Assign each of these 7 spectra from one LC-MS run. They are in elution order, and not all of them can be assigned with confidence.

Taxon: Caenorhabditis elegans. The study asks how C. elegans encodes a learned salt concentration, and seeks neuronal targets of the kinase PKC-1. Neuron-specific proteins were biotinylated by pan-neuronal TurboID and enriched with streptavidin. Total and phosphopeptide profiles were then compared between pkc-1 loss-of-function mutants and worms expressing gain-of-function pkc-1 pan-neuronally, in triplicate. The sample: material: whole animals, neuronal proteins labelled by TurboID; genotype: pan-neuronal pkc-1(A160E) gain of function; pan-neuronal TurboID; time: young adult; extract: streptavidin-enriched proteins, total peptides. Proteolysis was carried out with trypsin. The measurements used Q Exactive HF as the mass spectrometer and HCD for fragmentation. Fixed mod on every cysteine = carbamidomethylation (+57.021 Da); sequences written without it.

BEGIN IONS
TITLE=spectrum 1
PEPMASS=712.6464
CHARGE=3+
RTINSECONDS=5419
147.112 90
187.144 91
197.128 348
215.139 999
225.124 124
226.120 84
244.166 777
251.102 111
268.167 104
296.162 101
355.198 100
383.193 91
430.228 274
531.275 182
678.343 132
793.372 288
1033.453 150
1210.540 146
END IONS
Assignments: 147.112 y1 +K, 244.166 y2 +P, 430.228 y4 +GE, 531.275 y5 +T, 678.343 y6 +F, 793.372 y7 +D, 355.198 y3-H2O, 225.124 b2-H2O, 296.162 b3-H2O, 383.193 b4-H2O, 1033.453 b9-H2O, 215.139 a2, 251.102 internal SY
Putative peptide: ELASYDKEDYEDFTGEPK
Match confidence: 0.90
Elemental formula: C94H134N20O37 | Neutral mass: 2134.917 Da

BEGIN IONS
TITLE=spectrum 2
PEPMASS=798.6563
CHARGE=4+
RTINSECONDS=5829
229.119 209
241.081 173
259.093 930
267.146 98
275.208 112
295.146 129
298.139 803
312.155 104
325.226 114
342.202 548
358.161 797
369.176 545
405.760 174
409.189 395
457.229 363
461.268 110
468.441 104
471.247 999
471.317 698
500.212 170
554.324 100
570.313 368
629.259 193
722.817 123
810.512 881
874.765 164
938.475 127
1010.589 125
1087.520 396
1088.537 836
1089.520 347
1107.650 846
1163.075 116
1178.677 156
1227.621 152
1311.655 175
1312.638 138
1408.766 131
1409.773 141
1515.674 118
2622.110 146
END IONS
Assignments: 275.208 y2 +KK, 810.512 y7, 405.760 y7^2, 1010.589 y9 +AE, 1107.650 y10 +P, 554.324 y10^2, 1178.677 y11 +A, 1408.766 y13 +TE, 1163.075 y22^2, 1227.621 y23^2 +E, 1311.655 y25^2 +PA, 874.765 y25^3, 342.202 b3 +IVE, 471.247 b4 +E, 570.313 b5 +V, 938.475 b9, 461.268 y8-H2O^2, 298.139 internal PAE, 325.226 internal PVK, 358.161 internal VEE, 369.176 internal PAEA, 457.229 internal VEEV, 629.259 internal PAEAME, 1409.773 y13+i
Putative peptide: IVEEVPAEAMEVDGDAKTEAPAEPLEPVKK
Match confidence: 0.90
Elemental formula: C139H227N33O50S | Neutral mass: 3190.596 Da

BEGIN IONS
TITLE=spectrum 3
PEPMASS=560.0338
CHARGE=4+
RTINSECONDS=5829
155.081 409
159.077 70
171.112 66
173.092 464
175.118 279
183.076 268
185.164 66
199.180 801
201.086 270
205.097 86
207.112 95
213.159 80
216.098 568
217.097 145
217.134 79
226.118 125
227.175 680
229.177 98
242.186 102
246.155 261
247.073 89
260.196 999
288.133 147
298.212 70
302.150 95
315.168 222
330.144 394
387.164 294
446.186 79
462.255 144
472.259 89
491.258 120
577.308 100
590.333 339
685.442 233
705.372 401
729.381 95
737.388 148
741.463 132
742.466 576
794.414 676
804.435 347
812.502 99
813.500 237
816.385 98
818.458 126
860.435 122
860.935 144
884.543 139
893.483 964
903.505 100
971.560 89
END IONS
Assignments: 260.196 y2 +LK, 462.255 y4 +SD, 705.372 y6 +DK, 818.458 y7 +I, 860.435 y15^2, 201.086 b2 +EA, 242.186 y2-H2O, 183.076 b2-H2O, 330.144 b3-H2O, 387.164 b4-H2O, 173.092 a2, 302.150 internal GIM, 446.186 internal DKSD, 860.935 y15^2+i
Putative peptide: EAFGIMDQNKDGIIDKSDLK
Match confidence: 0.90
Elemental formula: C96H157N25O34S | Neutral mass: 2236.106 Da

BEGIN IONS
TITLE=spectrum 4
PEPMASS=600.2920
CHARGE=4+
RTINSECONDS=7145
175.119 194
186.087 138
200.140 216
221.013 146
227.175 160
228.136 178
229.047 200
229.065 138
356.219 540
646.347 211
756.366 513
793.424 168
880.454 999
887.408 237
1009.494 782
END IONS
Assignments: 175.119 y1 +R, 646.347 y5, 793.424 y6 +F, 880.454 y7 +S, 1009.494 y8 +E, 186.087 b2 +NA, 756.366 b7, 887.408 b8 +M, 200.140 internal NI-CO, 228.136 internal NI
Putative peptide: NADDRLAMFGANIESFEDVKR
Match confidence: 0.90
Elemental formula: C102H160N30O35S | Neutral mass: 2397.139 Da

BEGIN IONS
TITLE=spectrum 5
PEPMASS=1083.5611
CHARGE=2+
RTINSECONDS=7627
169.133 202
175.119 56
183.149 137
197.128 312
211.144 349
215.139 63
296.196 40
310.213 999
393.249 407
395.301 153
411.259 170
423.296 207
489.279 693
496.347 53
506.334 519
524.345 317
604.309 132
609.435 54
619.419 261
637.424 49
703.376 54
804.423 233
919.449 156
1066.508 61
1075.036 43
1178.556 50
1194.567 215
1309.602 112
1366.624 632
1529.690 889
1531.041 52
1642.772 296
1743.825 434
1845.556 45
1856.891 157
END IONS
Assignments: 175.119 y1 +R, 489.279 y5, 604.309 y6 +D, 703.376 y7 +V, 804.423 y8 +T, 919.449 y9 +D, 1066.508 y10 +F, 1194.567 y11 +Q, 1309.602 y12 +D, 1366.624 y13 +G, 1529.690 y14 +Y, 1642.772 y15 +I, 1743.825 y16 +T, 1856.891 y17 +L, 211.144 b2 +LP, 310.213 b3 +V, 423.296 b4 +L, 524.345 b5 +T, 637.424 b6 +I, 506.334 b5-H2O, 619.419 b6-H2O, 183.149 a2, 395.301 a4, 496.347 a5, 609.435 a6, 1075.036 precursor-NH3^2, 169.133 internal PV-CO, 197.128 internal PV, 215.139 internal LT, 411.259 internal PVLT
Putative peptide: LPVLTIYGDQFDTVDGTGVR
Match confidence: 0.99
Elemental formula: C97H152N24O32 | Neutral mass: 2165.108 Da

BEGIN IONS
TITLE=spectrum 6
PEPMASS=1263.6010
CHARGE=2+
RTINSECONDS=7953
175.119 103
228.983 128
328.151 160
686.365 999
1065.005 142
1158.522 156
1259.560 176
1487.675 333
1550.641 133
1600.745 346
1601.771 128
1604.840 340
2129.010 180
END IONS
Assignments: 175.119 y1 +R, 686.365 y5, 1158.522 y11, 1259.560 y12 +T, 1487.675 y14 +DL, 328.151 b3 +ETP
Putative peptide: ETPAPETSIIDLTGEGGGDPLWDR
Match confidence: 0.90
Elemental formula: C109H168N28O41 | Neutral mass: 2525.187 Da

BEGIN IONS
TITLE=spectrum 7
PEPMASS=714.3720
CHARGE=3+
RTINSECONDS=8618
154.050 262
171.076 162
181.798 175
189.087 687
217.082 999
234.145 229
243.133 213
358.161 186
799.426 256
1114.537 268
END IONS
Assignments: 234.145 y2 +SK, 1114.537 y9, 799.426 y13^2, 217.082 b2 +SE, 189.087 a2, 243.133 internal LE, 358.161 internal DLE
Putative peptide: SEVDLELIKAEFQELYSK
Match confidence: 0.60
Neutral mass: 2140.094 Da